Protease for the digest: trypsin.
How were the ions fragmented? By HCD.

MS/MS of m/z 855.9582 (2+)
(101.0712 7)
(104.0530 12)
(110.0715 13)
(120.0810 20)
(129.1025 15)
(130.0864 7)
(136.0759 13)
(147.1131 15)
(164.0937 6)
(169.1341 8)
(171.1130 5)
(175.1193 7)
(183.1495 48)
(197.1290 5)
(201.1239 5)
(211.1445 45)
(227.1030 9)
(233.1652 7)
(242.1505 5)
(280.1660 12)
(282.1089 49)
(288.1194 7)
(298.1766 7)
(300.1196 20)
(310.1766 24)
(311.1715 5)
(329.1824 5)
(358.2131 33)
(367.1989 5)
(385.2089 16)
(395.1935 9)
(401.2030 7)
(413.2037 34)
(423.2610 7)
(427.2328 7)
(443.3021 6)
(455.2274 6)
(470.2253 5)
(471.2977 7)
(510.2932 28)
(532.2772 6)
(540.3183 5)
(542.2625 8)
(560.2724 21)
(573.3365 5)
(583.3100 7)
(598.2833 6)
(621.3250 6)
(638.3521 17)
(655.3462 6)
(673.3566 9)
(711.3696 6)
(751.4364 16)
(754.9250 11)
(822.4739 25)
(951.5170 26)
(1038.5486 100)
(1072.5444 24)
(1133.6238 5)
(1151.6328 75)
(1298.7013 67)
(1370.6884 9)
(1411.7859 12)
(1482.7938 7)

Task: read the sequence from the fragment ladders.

The 2+ precursor at m/z 855.9582 corresponds to a neutral mass of 1709.902 Da.

With water plus a proton (19.018) as the starting point, the y ladder from the C-terminus reads:
y1 147.1131: +128.0953 = K
y2 310.1766: +163.0635 = Y
y3 423.2610: +113.0844 = L/I
y4 510.2932: +87.0322 = S
y5 638.3521: +128.0589 = Q
y6 751.4364: +113.0843 = L/I
y7 822.4739: +71.0375 = A
y8 951.5170: +129.0431 = E
y9 1038.5486: +87.0316 = S
y10 1151.6328: +113.0842 = L/I
y11 1298.7013: +147.0685 = F
y12 1411.7859: +113.0846 = L/I
Last y ion to MH+: 299.12 = a stretch that the mass alone does not identify

The b series goes from the N-terminus, and its starting value is a proton (1.007):
b? 300.1196: +299.1123 = a stretch that the mass alone does not identify
b? 413.2037: +113.0841 = L/I
b? 560.2724: +147.0687 = F
b? 673.3566: +113.0842 = L/I

These steps get as far as <gap 299.1123>LFLSEALQSLYK, leaving the gaps open. Read L as L or I.

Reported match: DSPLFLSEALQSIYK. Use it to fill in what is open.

DSP accounts for the 299.1123 gap (calc. 299.112).
The peptide's calculated mass is 1709.888 Da.

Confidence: fairly high
Peaks accounted for:
147.1131,y_1
310.1766,y_2
423.2610,y_3
510.2932,y_4
638.3521,y_5
751.4364,y_6
822.4739,y_7
951.5170,y_8
1038.5486,y_9
1151.6328,y_10
1298.7013,y_11
1411.7859,y_12
754.9250,y_13 2+
300.1196,b_3
413.2037,b_4
560.2724,b_5
673.3566,b_6
129.1025,y_1-H2O
130.0864,y_1-NH3
621.3250,y_5-NH3
1133.6238,y_10-H2O
282.1089,b_3-H2O
395.1935,b_4-H2O
542.2625,b_5-H2O
655.3462,b_6-H2O
385.2089,a_4
532.2772,a_5
183.1495,int(PL-CO)
201.1239,int(LS)
211.1445,int(PL)
242.1505,int(LQ)
280.1660,int(SPL-H2O)
288.1194,int(SEA)
298.1766,int(SPL)
311.1715,int(LQS-H2O)
329.1824,int(LQS)
358.2131,int(PLF)
401.2030,int(LSEA)
471.2977,int(PLFL)
101.0712,immonium Q
120.0810,immonium F
136.0759,immonium Y